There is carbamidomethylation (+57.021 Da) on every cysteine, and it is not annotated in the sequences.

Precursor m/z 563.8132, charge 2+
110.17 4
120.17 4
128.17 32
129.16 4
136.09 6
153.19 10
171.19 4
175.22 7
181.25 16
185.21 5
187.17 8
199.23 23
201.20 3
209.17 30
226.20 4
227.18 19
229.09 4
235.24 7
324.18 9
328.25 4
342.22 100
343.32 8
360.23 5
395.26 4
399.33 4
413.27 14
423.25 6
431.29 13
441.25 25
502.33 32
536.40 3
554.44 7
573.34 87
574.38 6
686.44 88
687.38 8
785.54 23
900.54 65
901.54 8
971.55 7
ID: (ac)-LADVLAAANAR - favoured
Measured neutral mass: 1125.612 Da
Ion assignments:
110.17 4 none
120.17 4 none
128.17 32 a1
129.16 4 none
136.09 6 none
153.19 10 none
171.19 4 none
175.22 7 y1
181.25 16 none
185.21 5 none
187.17 8 none
199.23 23 a2
201.20 3 none
209.17 30 b2-18
226.20 4 none
227.18 19 b2
229.09 4 y2-17
235.24 7 none
324.18 9 b3-18
328.25 4 none
342.22 100 b3
343.32 8 none
360.23 5 y3
395.26 4 none
399.33 4 none
413.27 14 a4 or y4-18
423.25 6 b4-18
431.29 13 y4
441.25 25 b4
502.33 32 y5
536.40 3 b5-18
554.44 7 b5
573.34 87 y6
574.38 6 y6 isotope
686.44 88 y7
687.38 8 y7 isotope
785.54 23 y8
900.54 65 y9
901.54 8 y9 isotope
971.55 7 y10

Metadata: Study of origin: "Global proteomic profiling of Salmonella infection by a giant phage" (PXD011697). Sample details: organism: Salmonella enterica serovar Typhimurium; material: cells; medium: M9CA medium with glucose. The digest was prepared with trypsin. MS used: Orbitrap Fusion Lumos. Low-resolution MS/MS; allow 0.5 m/z on fragment masses.